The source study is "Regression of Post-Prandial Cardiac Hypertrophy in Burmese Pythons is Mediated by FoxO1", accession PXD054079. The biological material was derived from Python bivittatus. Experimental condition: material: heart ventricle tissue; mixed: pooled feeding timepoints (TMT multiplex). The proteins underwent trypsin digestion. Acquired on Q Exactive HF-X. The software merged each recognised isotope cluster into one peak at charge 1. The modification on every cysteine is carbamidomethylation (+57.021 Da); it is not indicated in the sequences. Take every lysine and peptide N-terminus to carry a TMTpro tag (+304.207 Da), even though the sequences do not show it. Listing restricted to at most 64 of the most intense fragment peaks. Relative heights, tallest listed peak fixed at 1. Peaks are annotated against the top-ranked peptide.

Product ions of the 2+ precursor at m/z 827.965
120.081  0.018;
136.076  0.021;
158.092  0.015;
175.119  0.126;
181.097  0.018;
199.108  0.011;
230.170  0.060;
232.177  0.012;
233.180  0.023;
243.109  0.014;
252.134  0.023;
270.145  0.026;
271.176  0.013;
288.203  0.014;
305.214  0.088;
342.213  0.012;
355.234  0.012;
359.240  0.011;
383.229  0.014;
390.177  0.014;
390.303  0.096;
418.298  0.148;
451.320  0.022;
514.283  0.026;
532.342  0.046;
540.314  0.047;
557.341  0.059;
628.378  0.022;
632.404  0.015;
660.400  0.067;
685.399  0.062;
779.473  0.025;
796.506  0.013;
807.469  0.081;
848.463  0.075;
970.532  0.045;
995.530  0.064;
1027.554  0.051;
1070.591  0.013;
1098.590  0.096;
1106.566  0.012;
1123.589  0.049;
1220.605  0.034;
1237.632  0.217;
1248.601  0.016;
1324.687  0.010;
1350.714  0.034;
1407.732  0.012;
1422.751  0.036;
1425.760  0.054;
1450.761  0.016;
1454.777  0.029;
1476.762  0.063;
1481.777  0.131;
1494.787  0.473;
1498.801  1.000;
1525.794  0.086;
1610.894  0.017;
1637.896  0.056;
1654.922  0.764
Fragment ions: 175.119 y1 +R; 288.203 y2 +I; 359.240 y3 +A; 557.341 y5 +PT; 628.378 y6 +A; 685.399 y7 +G; 848.463 y8 +Y; 995.530 y9 +F; 1123.589 y10 +Q; 1237.632 y11 +N; 418.298 b1 +I; 532.342 b2 +N; 660.400 b3 +Q; 807.469 b4 +F; 970.532 b5 +Y; 1027.554 b6 +G; 1098.590 b7 +A; 158.092 y1-17; 271.176 y2-17; 342.213 y3-17; 540.314 y5-17; 1106.566 y10-17; 1220.605 y11-17; 390.303 a1; 632.404 a3; 779.473 a4; 1070.591 a7; 1654.922 parent; 252.134 int. APT-18; 270.145 int. APT; 383.229 int. PTAI; 390.177 int. NQF; 120.081 imm. F; 136.076 imm. Y; 305.214 cleaved tag
Ranking:
1) INQFYGAPTAIR | 0.99
Formula: C70[13C]7H120N18[15N]2O20
Matched intensity: 53%
Cleavages seen: 10 of 11
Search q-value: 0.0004
Protein match: Acetyl-coenzyme A synthetase (LOC103052928, A0A9F5MVD7)
Location: 370-381
Organism: Python bivittatus
Order taken from the database: P8-T9